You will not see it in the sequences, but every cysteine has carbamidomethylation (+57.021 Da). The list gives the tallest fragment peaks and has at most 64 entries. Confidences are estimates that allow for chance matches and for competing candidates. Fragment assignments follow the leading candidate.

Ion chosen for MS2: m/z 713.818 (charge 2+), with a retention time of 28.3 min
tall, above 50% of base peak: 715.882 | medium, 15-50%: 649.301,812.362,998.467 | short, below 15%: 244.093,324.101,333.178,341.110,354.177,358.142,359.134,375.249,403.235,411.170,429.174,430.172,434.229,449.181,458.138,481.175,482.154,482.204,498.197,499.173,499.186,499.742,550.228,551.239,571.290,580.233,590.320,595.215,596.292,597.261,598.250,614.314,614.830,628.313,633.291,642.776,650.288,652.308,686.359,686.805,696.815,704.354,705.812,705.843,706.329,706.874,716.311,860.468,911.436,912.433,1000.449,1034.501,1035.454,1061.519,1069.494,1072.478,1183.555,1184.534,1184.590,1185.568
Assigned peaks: 812.362: y7, 998.467: y9, 649.301: y6, 1183.555: y11, 550.228: y5, 429.174: b4, 911.436: y8, 1069.494: y10, 244.093: b2, 598.250: b6-17, 341.110: b3-17, 499.173: b5-17, 358.142: b3, 333.178: y3, 597.261: b6-18, 499.742: y9^2+, 498.197: b5-18, 411.170: b4-18
Proposed peptides:
#1 DQNASVYVCGDAK (confidence 0.99)
Mods: only the fixed ones
Formula: C58H91N17O23S
Monoisotopic mass: 1425.6194 Da
Matched intensity: 40%
Backbone bonds with an ion: 8 of 12
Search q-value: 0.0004
Measured neutral mass: 1425.621 Da
Order not shown by the fragments: D1-Q2, C9-G10, D11-K13

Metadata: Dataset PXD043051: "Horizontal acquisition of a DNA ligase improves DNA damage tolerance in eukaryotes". Derived from Adineta vaga. The sample: material: whole animal soluble protein extract. Digest: trypsin. The instrument was timsTOF Pro.